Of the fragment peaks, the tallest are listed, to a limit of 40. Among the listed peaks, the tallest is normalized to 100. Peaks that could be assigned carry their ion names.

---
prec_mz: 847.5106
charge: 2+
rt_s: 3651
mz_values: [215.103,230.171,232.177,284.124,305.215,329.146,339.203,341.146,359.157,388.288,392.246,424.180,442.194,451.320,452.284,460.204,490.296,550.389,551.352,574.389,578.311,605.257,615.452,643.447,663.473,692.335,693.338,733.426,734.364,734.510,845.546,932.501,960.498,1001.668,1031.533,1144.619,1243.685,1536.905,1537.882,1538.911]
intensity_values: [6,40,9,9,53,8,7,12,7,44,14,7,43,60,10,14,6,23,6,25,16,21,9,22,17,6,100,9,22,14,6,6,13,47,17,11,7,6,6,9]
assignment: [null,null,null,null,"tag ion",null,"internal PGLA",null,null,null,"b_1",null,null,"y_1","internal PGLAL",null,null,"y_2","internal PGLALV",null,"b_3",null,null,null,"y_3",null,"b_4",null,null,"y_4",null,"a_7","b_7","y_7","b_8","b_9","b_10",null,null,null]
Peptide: [TMTpro]-SGEDPGLALVK[TMTpro]
Conf.: 90%
Chemical formula: C63[13C]14H130N14[15N]4O23
Calculated mass: 1692.9907 Da
Intensity explained: 55%
Backbone bonds with an ion: 7 of 10
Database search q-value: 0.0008
Precursor neutral mass: 1693.007 Da
Order not shown by the fragments: G2-E3, P5-L7

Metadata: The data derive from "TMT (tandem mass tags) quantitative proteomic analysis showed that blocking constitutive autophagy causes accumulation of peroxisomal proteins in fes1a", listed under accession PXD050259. Source species: Arabidopsis thaliana. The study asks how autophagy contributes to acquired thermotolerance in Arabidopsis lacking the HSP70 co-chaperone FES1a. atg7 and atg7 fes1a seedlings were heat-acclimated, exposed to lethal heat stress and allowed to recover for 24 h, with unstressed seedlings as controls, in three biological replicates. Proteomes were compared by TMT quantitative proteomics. Conditions of this sample: material: seedlings; medium: MS solid medium. Cleaved with trypsin. Instrument: Q Exactive HF; fragmentation: HCD.